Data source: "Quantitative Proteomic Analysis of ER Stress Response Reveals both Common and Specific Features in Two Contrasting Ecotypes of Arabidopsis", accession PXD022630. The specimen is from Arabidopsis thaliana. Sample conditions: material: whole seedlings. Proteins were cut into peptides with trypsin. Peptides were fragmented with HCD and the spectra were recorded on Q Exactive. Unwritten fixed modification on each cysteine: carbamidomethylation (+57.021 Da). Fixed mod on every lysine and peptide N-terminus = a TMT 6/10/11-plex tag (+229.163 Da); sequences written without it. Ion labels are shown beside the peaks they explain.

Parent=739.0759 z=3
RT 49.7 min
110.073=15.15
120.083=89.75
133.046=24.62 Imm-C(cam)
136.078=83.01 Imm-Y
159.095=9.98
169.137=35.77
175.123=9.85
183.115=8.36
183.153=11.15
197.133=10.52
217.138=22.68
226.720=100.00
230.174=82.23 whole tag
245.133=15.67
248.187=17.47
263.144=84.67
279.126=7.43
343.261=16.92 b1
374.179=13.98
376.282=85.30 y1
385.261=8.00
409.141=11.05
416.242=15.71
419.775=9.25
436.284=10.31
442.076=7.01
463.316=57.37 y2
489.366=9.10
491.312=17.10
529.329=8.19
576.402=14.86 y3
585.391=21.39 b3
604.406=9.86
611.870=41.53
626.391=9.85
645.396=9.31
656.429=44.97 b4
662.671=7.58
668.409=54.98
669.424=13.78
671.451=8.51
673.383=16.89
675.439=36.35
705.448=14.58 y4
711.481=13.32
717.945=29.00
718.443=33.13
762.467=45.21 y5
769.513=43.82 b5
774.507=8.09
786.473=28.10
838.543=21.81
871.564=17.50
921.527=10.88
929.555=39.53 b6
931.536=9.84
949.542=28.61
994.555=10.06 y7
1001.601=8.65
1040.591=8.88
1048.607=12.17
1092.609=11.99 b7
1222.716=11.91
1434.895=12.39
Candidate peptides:
* LLEALCYETMGELSK	0.99
Elemental formula: C92[13C]8H165N19[15N]2O30S2; Cleavages seen: 12 of 14; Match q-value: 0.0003; Residues the ladder does not order: L2-E3, T9-M10